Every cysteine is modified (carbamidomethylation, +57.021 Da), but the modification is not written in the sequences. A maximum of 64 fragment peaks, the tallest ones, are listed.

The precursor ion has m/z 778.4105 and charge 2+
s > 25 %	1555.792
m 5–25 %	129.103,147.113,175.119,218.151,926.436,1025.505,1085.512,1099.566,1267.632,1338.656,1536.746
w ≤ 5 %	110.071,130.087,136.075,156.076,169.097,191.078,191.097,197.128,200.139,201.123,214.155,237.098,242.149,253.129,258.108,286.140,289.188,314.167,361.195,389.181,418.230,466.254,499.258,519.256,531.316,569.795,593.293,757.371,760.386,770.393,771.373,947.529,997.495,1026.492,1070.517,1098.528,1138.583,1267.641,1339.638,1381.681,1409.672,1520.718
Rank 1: PGGSVRDEQVIEAAK (confidence 0.85) or anything else (confidence 0.15)
Mods: none
Theoretical neutral mass: 1554.8002 Da
Explained intensity: 28%
Cleavages seen: 6 of 14
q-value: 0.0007
Protein match: Bifunctional purine biosynthesis protein PurH (purH, A0ABY3Z526)
Organism: Streptomyces rimosus
Measured neutral mass: 1554.806 Da
Residues whose order the peaks leave open: P1-Q9
Assigned peaks: 129.10 -> y1-18, 130.09 -> y1-17, 147.11 -> y1, 200.14 -> y2-18, 201.12 -> y2-17, 218.15 -> y2, 289.19 -> y3, 418.23 -> y4, 531.32 -> y5, 569.80 -> b11(2+), 926.44 -> b9, 1025.51 -> b10, 1138.58 -> b11, 1267.63 -> b12, 1338.66 -> b13

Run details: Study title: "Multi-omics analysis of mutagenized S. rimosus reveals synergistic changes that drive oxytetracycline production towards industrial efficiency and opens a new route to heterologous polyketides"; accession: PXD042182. Source species: Streptomyces rimosus subsp. rimosus. Sample details: material: cells. Proteolysis was carried out with trypsin. Instrument = Q Exactive HF. These are deconvoluted peaks, so an ion of higher charge, the precursor included, can appear at its 1+ m/z.